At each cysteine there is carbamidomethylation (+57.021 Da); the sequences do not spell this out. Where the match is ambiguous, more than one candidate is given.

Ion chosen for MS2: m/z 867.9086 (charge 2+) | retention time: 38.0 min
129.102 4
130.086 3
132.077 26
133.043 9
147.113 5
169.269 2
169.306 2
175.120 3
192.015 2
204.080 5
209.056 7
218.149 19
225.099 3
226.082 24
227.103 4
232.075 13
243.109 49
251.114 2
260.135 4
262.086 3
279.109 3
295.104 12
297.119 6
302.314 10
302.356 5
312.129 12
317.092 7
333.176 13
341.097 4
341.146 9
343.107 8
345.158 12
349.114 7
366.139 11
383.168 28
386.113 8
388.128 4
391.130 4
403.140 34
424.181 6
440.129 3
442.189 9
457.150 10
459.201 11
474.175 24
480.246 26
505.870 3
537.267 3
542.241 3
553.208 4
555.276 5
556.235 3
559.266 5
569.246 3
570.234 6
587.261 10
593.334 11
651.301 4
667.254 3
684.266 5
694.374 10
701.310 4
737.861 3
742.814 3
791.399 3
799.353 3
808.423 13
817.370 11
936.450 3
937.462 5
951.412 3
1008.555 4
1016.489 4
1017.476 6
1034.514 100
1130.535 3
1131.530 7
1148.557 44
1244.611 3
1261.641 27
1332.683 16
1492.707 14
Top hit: NQCALNPENTIFDAK (confidence 99%)
Modifications: only the fixed ones
Molecular formula: C73H115N21O26S
Calculated monoisotopic mass: 1733.8043 Da
Precursor mass error: -0.9 ppm
Intensity explained: 70%
Bonds covered: 13 of 14
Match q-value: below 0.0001
Protein match: Cytosolic HSP70 (QR46_4664, A0A132NNL3)
Species: Giardia duodenalis
Fragment ions:
y1 147.113
y2 218.149
y3 333.176
y4 480.246
y5 593.334
y6 694.374
y7 808.423
y8 937.462
y9 1034.514
y10 1148.557
y11 1261.641
y12 1332.683
y13 1492.707
b2 243.109
b3 403.140
b4 474.175
b5 587.261
b6 701.310
y1-H2O 129.102
y1-NH3 130.086
y7-NH3 791.399
y9-NH3 1017.476
y10-H2O 1130.535
y10-NH3 1131.530
y11-NH3 1244.611
y13-H2O++ 737.861
b2-H2O 225.099
b2-NH3 226.082
b3-NH3 386.113
b4-NH3 457.150
b5-H2O 569.246
b5-NH3 570.234
a5 559.266
int. CA-CO 204.080
int. PE 227.103
int. CA 232.075
int. NPE 341.146
int. CAL 345.158
int. CALN 459.201
int. PENTI 555.276
immonium C(cam) 133.043

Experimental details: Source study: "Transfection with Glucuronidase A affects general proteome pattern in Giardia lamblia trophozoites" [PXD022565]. Sample from Giardia duodenalis assemblage B. Recorded for this sample: strain: WBC6; material: trophozoites; genotype: wild type (untransfected); medium: modified TYI-S-33. Peptides were generated by digestion with trypsin. Acquisition details: instrument Q Exactive HF, fragmentation HCD.